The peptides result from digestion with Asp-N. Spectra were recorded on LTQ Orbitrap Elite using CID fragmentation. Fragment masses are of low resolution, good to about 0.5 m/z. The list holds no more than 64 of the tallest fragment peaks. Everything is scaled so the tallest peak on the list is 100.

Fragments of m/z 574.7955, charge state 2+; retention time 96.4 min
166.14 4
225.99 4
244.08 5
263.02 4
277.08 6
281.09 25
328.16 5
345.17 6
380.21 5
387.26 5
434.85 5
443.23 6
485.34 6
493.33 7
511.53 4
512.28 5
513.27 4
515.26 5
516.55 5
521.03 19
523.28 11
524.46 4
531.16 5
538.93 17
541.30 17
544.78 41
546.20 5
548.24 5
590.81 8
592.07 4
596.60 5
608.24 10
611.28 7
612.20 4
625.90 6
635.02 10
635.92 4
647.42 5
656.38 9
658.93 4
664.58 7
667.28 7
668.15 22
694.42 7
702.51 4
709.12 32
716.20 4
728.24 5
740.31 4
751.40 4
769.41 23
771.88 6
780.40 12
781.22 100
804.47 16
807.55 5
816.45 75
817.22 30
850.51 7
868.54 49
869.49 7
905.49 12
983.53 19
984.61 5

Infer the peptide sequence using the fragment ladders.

The precursor ion (m/z 574.7955, charge 2+) has a neutral mass of 1147.576 Da.

y series from the C-terminal end, starting value H2O + H+ (19.018):
y1 166.14: +147.12 = F
y2 281.09: +114.95 = D
y3 380.21: +99.12 = V
y4 493.33: +113.12 = L/I
y5 608.24: +114.91 = D
y7 804.47: +196.23 = a gap consistent with P + V
y8 905.49: +101.02 = T
The gap from the last y ion to the whole peptide (MH+) is 243.09, which corresponds to a gap consistent with D + K/Q, or E + N, or G + W, or R + S

b series from the N-terminal end, starting value H+ (1.007):
b2 244.08: +243.07 = a gap consistent with D + K/Q, or E + N, or G + W, or R + S
b3 345.17: +101.09 = T
b5 541.30: +196.13 = a gap consistent with P + V
b6 656.38: +115.08 = D
b7 769.41: +113.03 = L/I
b8 868.54: +99.13 = V
b9 983.53: +114.99 = D
The whole peptide (MH+ - H2O) lies 147.04 above the last b ion, matching F

Result: [243.07 Da]T[196.13 Da]DLVDF, incomplete where a mass is shown. L stands for leucine or isoleucine, which have the same mass.

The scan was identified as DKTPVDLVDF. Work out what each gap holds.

DK accounts for the 243.07 gap (calc. 243.122).
PV accounts for the 196.13 gap (calc. 196.121).
The whole peptide comes to 1147.576 Da, against 1147.576 measured.

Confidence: 99%
Explained peaks:
ion	m/z
y(1)	166.14
b(2)	244.08
y(2)	281.09
b(3)-17	328.16
b(3)	345.17
y(3)	380.21
y(4)	493.33
b(5)-18	523.28
b(5)-18 13C	524.46
b(5)	541.30
y(5)	608.24
b(6)	656.38
b(7)-18	751.40
b(7)	769.41
y(7)	804.47
b(8)-18	850.51
b(8)	868.54
b(8) 13C	869.49
y(8)	905.49
b(9)	983.53
b(9) 13C	984.61